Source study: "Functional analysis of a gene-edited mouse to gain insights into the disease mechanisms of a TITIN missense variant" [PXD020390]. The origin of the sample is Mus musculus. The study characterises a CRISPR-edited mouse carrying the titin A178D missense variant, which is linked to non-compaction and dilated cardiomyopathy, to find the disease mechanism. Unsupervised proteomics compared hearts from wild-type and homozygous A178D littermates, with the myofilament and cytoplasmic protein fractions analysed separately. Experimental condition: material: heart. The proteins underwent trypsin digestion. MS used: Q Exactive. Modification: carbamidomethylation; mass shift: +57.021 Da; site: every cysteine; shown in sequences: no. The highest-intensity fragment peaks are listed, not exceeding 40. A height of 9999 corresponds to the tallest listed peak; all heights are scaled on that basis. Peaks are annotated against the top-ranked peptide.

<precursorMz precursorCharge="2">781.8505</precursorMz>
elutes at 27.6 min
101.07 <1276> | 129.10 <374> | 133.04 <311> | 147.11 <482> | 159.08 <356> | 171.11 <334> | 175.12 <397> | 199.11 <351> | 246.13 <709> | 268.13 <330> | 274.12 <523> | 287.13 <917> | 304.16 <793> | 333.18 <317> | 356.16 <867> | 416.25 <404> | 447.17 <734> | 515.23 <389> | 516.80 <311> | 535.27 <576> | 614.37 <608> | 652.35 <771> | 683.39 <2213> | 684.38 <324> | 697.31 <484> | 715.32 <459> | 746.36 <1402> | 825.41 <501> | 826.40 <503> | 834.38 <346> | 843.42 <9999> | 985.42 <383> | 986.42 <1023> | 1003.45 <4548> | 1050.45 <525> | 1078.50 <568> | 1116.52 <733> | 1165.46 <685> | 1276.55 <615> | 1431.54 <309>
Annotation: 101.07 imm Q; 129.10 y1-H2O; 133.04 imm C(cam); 147.11 y1; 159.08 b2; 246.13 int. CI-CO; 274.12 int. CI; 287.13 b3; 333.18 y3; 447.17 b4; 535.27 y5; 746.36 y7; 825.41 y8-H2O; 826.40 y8-NH3; 843.42 y8; 986.42 y9-NH3; 1003.45 y9; 1276.55 y11
Sequence: TGQCICPPNTTGEK (confidence 99%)
Modifications: only the fixed ones
Calculated mass: 1561.6865 Da
Intensity explained: 67%
Backbone bonds with an ion: 9 of 13
Measured neutral mass: 1561.686 Da
Order taken from the database: T1-G2, P8-N9, G12-E13